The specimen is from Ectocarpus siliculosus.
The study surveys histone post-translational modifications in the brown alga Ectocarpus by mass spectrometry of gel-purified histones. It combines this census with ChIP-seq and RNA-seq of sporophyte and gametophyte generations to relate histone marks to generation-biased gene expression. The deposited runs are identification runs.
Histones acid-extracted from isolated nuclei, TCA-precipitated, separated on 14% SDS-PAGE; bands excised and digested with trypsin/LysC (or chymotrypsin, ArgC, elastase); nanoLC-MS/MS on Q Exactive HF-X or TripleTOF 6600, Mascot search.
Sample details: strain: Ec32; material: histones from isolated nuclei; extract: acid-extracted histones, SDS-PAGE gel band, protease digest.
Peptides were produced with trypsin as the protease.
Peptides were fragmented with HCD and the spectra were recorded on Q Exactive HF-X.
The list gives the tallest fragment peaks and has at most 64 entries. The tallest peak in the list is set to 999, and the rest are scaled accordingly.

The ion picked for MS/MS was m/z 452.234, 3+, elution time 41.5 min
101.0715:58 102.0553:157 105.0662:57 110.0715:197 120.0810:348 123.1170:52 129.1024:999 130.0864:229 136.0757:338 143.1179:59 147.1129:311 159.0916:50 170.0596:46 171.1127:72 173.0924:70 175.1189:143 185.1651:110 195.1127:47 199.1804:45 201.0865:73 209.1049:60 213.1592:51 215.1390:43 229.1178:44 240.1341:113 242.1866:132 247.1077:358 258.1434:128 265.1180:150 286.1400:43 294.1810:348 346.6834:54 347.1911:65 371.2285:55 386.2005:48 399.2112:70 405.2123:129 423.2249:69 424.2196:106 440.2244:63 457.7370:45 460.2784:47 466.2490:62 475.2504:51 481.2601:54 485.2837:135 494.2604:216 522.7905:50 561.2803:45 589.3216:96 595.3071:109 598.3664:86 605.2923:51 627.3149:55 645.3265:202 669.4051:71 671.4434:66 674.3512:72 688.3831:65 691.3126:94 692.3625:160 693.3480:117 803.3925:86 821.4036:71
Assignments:
- y1, 147.1129
- y2, 294.1810
- y3, 423.2249
- y4, 494.2604
- y5, 595.3071
- y6, 692.3625
- y6++, 346.6834
- y7, 821.4036
- y8++, 475.2504
- y1-H2O, 129.1024
- y1-NH3, 130.0864
- y3-H2O, 405.2123
- y6-H2O, 674.3512
- y7-H2O, 803.3925
- y8-H2O++, 466.2490
- y9-H2O++, 522.7905
- b5-H2O, 645.3265
- b8-H2O++, 457.7370
- a1, 102.0553
- a2, 265.1180
- int TA, 173.0924
- int AE, 201.0865
- int KE-H2O, 240.1341
- int LK, 242.1866
- int KE, 258.1434
- int LKE, 371.2285
- imm. F, 120.0810
- imm. Y, 136.0757
Call: EYLKEPTAEFK
Confidence: 99%
Chemical formula: C63H95N13O20 | Calculated mass: 1353.6816 Da | Matched intensity: 63% | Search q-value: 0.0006 | Species: Ectocarpus siliculosus | Order not shown by the fragments: E1-L3
Likely also present: VRTQLAVEIAEK (3+, m/z 452.93): y3 347.1911, y4 460.2784, b4 485.2837, y5 589.3216, b5 598.3664, b6 669.4051, y6 688.3831